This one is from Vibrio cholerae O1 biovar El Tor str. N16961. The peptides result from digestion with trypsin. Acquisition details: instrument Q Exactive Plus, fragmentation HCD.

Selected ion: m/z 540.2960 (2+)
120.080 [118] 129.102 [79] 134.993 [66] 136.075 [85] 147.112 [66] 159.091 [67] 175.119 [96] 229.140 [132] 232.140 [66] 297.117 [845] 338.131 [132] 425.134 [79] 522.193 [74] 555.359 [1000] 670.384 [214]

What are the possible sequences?
[Gln->pyro-Glu]-QGQIDPLIGR [99%]

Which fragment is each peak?
555.359 y5
297.117 b3
670.384 y6
175.119 y1
232.140 y2

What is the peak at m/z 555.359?
m/z 555.359 is labelled y5, which refers to the last 5 residues (PLIGR), charge 1+.